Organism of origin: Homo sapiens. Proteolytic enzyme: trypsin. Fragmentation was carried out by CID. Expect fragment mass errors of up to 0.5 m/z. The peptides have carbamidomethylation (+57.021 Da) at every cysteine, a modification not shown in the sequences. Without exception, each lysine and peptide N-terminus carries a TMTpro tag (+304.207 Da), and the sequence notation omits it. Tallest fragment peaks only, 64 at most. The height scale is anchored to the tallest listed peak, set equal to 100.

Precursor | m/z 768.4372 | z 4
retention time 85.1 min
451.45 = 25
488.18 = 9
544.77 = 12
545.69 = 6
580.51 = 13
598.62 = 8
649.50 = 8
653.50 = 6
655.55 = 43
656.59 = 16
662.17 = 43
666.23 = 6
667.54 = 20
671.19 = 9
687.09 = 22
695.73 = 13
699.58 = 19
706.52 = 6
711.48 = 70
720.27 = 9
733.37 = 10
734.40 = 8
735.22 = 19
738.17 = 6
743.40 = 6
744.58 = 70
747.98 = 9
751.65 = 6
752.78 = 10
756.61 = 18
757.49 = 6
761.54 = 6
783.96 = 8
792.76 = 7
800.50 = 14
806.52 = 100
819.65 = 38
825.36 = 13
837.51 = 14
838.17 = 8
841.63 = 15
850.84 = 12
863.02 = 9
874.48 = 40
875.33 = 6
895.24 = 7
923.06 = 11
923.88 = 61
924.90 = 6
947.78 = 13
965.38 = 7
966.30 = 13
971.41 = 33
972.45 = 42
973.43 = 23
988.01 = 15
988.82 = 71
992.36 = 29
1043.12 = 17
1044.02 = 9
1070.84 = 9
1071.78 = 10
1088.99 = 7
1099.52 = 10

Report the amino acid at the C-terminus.
Lysine, K.

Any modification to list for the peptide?
Negative.

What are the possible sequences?
EEVVLLTHGDSVDKVADGFK [99%]

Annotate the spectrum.
451.45 [y1], 580.51 [y2-H2O], 598.62 [y2], 655.55 [y3], 656.59 [y3 isotope], 662.17 [y13+++], 687.09 [y7++], 695.73 [y14+++], 699.58 [b10++], 711.48 [b14+++], 744.58 [b15+++ or y8++], 761.54 [b4], 792.76 [b12++], 806.52 [b17+++], 837.51 [y10++], 841.63 [y5], 874.48 [b19+++ or b5], 895.24 [y11++], 923.88 [y12++], 992.36 [y13++], 1070.84 [b7-H2O], 1099.52 [y15++]

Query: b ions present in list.
b4, b10, b12, b14 and b17.

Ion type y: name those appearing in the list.
y1, y2, y3, y5, y7, y10, y11, y12, y13, y14 and y15.